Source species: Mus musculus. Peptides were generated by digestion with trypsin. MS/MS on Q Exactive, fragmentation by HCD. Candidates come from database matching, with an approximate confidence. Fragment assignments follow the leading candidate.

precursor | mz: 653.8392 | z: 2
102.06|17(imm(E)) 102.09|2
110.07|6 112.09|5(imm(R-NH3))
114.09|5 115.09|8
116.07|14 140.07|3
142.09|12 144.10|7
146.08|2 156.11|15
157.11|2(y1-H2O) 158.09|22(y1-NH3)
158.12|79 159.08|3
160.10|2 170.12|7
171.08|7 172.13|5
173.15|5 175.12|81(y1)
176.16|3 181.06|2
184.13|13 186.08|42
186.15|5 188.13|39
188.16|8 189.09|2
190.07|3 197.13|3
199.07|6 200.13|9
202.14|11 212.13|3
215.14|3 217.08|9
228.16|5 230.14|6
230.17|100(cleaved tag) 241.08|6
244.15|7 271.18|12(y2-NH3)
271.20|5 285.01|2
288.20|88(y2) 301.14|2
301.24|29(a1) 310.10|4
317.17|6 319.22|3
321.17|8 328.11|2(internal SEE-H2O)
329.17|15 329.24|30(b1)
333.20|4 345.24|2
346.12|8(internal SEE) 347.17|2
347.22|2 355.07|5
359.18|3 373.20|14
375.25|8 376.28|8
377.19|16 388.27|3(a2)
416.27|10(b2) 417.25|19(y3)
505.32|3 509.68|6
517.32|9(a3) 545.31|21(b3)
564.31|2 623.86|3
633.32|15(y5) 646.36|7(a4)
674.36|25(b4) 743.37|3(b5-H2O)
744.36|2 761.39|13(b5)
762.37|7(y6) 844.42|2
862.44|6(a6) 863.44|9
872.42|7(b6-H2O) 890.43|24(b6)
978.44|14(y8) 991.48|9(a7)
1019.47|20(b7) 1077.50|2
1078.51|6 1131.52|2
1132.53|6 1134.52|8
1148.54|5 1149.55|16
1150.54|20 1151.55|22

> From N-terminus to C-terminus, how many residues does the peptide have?
9 residues long.

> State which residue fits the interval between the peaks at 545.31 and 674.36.
Spacing 129.05 -> glutamate (E), residue mass 129.04.

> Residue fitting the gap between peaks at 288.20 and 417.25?
Observed difference: 129.05. Matching residue: glutamate (E). Residue mass: 129.04.

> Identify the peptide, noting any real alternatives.
1. [+229.1629]-VSEESEELR (0.99)

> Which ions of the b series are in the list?
b1, b2, b3, b4, b5, b6 and b7.

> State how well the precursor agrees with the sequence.
The error is +1.8 ppm relative to the theoretical m/z of 653.8380.